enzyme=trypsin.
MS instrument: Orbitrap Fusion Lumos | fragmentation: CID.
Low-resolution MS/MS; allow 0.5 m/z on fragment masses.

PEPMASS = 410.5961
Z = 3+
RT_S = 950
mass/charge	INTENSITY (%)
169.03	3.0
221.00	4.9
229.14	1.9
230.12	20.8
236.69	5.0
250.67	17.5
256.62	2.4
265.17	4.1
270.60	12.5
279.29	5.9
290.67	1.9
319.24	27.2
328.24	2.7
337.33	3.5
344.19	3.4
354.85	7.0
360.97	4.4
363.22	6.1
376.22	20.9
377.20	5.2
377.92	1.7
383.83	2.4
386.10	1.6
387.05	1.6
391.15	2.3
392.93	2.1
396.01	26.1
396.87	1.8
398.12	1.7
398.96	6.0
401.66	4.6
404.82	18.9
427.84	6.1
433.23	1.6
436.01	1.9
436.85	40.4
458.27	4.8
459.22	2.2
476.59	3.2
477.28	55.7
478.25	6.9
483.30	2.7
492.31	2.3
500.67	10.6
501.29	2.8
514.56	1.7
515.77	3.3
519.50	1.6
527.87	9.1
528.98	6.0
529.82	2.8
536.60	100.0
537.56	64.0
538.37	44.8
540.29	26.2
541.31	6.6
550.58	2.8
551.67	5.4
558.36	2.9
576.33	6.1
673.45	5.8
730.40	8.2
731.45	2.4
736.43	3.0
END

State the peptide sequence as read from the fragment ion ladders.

With m/z 410.5961 and charge 3+, the precursor has a neutral mass of 1228.766 Da.

In the y series, reading runs from the C-terminus and begins at water plus a proton (19.018):
y1 376.22: +357.20 = K(+229.16)
y2 477.28: +101.06 = T
y3 576.33: +99.05 = V
y4 673.45: +97.12 = P
y5 730.40: +56.95 = G
Interval from the last y ion to the full peptide (MH+): 499.37 = a gap that may be N + R, after taking off the terminal +229.16 (this step gives no order)

Partial sequence: [499.37]GPVTK[TMT6plex].

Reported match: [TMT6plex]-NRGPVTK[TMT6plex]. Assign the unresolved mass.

Gap 499.37 -> [TMT6plex]-NR (499.307)
The peptide's calculated mass is 1228.766 Da.

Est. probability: 99%
Labelled peaks:
250.67 b2++
337.33 y4++
344.19 b1
376.22 y1
404.82 precursor-H2O+++
427.84 b6++
477.28 y2
478.25 y2 iso1
540.29 b3-NH3
541.31 b3-NH3 iso1
558.36 y3-H2O
576.33 y3
673.45 y4
730.40 y5
731.45 y5 iso1